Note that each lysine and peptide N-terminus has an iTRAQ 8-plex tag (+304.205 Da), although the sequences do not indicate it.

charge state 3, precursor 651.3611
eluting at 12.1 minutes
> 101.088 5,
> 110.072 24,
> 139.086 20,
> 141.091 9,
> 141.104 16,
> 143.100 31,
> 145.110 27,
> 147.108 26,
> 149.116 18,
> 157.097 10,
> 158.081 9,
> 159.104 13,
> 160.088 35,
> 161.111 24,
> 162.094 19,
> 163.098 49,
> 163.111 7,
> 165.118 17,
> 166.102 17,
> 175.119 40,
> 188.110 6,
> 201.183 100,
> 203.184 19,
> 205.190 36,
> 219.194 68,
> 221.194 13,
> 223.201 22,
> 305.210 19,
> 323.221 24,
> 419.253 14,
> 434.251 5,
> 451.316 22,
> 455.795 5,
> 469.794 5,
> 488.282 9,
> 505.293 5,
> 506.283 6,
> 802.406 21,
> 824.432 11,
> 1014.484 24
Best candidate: NSKPDANEALER, high
Elemental formula: C68[13C]14H138N24[15N]2O28
Error: +1.6 ppm
Explained intensity: 16%
Bonds covered: 6 of 11
From protein: Chloride intracellular channel protein (A0A3Q1FWU0)
Residues: 130-141
Protein's organism: Acanthochromis polyacanthus
Neutral mass: 1951.061 Da
Stretches of unproven order: P4-D5, A6-E8, A9-E11
What each peak is: 175.119 = y1; 305.210 = cleaved tag; 419.253 = b1; 469.794 = b3++; 488.282 = y4; 506.283 = b2; 802.406 = y7; 1014.484 = y9

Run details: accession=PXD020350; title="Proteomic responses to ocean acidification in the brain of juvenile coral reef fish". In terms of species, the sample is from Acanthochromis polyacanthus. The sample: material: whole brain; time: juvenile, 5 weeks old; extract: protein, tryptic peptides, SCX fractionated; mixed channels: control and elevated CO2 (short-term, long-term, inter-generational) for sensitive and tolerant parental phenotypes. Peptides were produced with trypsin as the protease. The instrument was Q Exactive HF.